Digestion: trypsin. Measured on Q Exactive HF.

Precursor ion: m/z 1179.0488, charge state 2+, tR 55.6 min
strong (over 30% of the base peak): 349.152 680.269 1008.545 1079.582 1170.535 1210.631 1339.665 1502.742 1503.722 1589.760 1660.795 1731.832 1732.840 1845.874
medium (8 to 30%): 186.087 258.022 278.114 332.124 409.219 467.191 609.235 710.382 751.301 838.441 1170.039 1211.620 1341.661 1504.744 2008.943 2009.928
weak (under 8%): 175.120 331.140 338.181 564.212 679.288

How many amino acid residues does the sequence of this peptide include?
21 residues long.

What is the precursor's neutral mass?
Result 2356.083 Da; calc: (m/z − 1.00728) × 2.

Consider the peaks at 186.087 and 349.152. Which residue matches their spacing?
Gap 163.065: tyrosine (Y), residue mass 163.063.

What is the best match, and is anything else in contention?
QGYYNAASYEMAGLQSTIAYR 99%

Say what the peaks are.
y1 (175.120), b2 (186.087), YN internal (278.114), b3-18 (331.140), b3-17 (332.124), y2 (338.181), b3 (349.152), y3 (409.219), b5-17 (609.235), b6-18 (679.288), b6-17 (680.269), y6 (710.382), b7-17 (751.301), y7 (838.441), y9 (1008.545), y10 (1079.582), precursor-18(2+) (1170.039), precursor-17(2+) (1170.535), y11 (1210.631), y12 (1339.665), y14 (1589.760), y15 (1660.795), y16 (1731.832), y16 13C (1732.840), y17 (1845.874), y18 (2008.943)